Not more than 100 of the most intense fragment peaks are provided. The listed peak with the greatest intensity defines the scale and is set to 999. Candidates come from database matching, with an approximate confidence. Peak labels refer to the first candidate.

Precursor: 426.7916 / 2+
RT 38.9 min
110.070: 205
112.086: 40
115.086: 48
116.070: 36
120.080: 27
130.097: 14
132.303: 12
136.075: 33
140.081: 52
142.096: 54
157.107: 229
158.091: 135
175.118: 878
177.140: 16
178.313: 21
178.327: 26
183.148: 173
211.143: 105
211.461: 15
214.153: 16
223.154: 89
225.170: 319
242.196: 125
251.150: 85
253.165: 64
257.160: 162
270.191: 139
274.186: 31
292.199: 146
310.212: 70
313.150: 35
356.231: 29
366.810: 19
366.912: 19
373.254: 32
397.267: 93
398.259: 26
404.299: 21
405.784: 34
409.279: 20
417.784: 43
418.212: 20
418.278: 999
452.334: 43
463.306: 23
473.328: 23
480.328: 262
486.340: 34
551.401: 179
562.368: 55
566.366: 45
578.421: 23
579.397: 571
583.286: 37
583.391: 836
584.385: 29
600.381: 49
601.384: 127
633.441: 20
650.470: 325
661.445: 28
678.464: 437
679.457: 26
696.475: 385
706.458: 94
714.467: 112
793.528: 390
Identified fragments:
mz,ion
175.118,y1+
274.186,y2+
373.254,y3+
486.340,y4+
583.391,y5+
292.199,y5++
696.475,y6+
270.191,b2+
480.328,b4+
579.397,b5+
678.464,b6+
157.107,y1-H2O+
158.091,y1-NH3+
257.160,y2-NH3+
356.231,y3-NH3+
566.366,y5-NH3+
679.457,y6-NH3+
253.165,b2-NH3+
463.306,b4-NH3+
562.368,b5-NH3+
661.445,b6-NH3+
242.196,a2+
452.334,a4+
551.401,a5+
650.470,a6+
417.784,p-H2O++
418.278,p-NH3++
183.148,int. IP-CO
211.143,int. IP
310.212,int. PLV
409.279,int. PLVV
112.086,Imm-R-NH3
Best match: RIPLVVR
Assignment confidence: very strong, 99%
Modifications: none
Backbone bonds with an ion: 6 of 6
Measured neutral mass: 851.569 Da
Residues the ladder does not order: none

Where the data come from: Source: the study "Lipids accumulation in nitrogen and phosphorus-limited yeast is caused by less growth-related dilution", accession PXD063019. Species in the dataset: Yarrowia lipolytica and Rhodotorula toruloides. Conditions of this sample: strain: IFO0880; material: cells; method: label-free data-dependent acquisition, Orbitrap Fusion Lumos. Digest: trypsin. Frag. method: HCD.